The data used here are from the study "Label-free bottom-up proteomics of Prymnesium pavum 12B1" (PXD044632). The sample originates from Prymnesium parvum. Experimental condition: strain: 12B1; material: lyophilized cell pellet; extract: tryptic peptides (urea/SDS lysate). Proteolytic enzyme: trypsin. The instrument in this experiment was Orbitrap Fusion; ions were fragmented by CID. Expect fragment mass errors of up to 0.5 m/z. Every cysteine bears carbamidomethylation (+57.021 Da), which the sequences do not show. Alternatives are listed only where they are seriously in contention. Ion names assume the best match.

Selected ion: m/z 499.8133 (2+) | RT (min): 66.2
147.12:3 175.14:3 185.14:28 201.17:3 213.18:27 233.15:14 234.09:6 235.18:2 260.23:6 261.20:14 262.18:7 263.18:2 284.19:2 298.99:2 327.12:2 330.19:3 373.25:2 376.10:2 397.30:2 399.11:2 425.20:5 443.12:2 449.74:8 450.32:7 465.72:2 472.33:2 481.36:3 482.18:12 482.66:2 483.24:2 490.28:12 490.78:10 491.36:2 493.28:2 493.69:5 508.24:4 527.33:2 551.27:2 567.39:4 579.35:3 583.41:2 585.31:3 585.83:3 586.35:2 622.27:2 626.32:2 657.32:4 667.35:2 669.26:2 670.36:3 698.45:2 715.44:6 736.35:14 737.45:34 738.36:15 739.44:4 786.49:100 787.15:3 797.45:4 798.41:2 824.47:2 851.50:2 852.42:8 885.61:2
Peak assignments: 147.12 y(1) +K, 260.23 y(2) +I, 373.25 y(3) +L, 472.33 y(4) +V, 715.44 y(6) +DQ, 786.49 y(7) +A, 885.61 y(8) +V, 213.18 b(2) +LV, 284.19 b(3) +A, 527.33 b(5) +DQ, 626.32 b(6) +V, 739.44 b(7) +L, 583.41 y(5)-NH3, 185.14 a(2), 490.78 precursor-H2O^2+
Rank 1: LVADQVLIK, probability 0.99
Modified residues: none
Formula: C46H83N11O13
Calculated mass: 997.6172 Da
Precursor error: -5.1 ppm
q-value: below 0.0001
Source protein: RNA helicase (AB1Y20_002376, A0AB34JBI8)
Location: 231-239
Taxon: Prymnesium parvum
Observed mass: 997.612 Da
Residues the ladder does not order: D4-Q5